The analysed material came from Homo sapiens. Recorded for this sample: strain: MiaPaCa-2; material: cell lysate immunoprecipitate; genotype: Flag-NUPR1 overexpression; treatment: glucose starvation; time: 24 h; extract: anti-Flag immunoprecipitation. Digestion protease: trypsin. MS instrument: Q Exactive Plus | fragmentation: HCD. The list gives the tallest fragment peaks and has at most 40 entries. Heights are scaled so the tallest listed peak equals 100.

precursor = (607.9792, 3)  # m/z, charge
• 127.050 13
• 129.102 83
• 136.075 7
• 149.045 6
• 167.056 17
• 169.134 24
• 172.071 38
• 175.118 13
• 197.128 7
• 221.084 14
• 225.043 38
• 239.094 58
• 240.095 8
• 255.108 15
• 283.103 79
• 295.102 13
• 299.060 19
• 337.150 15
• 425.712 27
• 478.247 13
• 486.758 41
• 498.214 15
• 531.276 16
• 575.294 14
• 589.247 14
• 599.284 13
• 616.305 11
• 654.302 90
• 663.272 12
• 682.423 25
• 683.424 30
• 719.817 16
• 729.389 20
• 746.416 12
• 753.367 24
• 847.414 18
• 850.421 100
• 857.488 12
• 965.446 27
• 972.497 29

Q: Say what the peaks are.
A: 175.118 [y_1 +R] | 498.214 [y_3 +YC[+57.0215]] | 654.302 [y_5 +GV] | 753.367 [y_6 +V] | 850.421 [y_7 +P] | 425.712 [y_7++] | 965.446 [y_8 +D] | 847.414 [y_15++] | 616.305 [b_6] | 729.389 [b_7 +L] | 857.488 [b_8 +K] | 972.497 [b_9 +D] | 486.758 [b_9++] | 599.284 [b_6-NH3] | 478.247 [b_9-NH3++] | 169.134 [internal-PV-CO] | 197.128 [internal-PV] | 136.075 [immonium Y]

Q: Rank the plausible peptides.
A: KGSQTNLKDPVGVYC[+57.0215]R
Confidence: 99%
Next best: none close

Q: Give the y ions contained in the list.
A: y1, y3, y5, y6, y7, y8 and y15.